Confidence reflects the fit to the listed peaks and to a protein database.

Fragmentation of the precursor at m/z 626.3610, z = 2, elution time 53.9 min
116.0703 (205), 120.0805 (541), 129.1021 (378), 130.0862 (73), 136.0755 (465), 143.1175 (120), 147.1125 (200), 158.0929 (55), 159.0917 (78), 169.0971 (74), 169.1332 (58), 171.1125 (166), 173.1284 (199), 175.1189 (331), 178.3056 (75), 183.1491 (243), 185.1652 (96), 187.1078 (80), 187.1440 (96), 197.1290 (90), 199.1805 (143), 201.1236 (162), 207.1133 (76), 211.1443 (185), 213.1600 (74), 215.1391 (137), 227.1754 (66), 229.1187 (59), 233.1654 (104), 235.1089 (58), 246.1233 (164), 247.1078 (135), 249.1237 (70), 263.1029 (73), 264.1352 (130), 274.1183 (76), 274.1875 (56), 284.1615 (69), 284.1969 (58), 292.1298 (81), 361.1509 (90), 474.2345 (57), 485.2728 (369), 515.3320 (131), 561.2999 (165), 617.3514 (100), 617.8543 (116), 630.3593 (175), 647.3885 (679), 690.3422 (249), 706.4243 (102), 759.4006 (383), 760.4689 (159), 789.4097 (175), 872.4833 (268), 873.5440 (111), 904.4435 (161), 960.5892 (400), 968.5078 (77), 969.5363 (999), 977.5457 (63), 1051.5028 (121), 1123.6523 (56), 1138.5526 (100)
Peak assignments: y1 175.1189 | y2 274.1875 | y5 647.3885 | y6 760.4689 | y8 960.5892 | y9 1123.6523 | b2 292.1298 | y1-NH3 158.0929 | y5-NH3 630.3593 | b2-H2O 274.1183 | b3-H2O 361.1509 | b4-H2O 474.2345 | a2 264.1352 | parent-H2O++ 617.3514 | imm. Y 136.0755 | parent-H2O++ isotope 617.8543
Proposed sequence: QYSLLPIYVR
ID confidence: very high, 99%
Also possible: none
Modifications: none
Theoretical neutral mass: 1250.7023 Da
Precursor error: +4.1 ppm
Intensity explained: 28%
Neutral mass: 1250.707 Da

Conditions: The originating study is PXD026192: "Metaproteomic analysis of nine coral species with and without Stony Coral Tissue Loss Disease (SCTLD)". Recorded for this sample: organism: Pseudodiploria clivosa; material: coral nubbin (tissue with skeleton). Protease for the digest: trypsin. Data were collected on Orbitrap Fusion Lumos.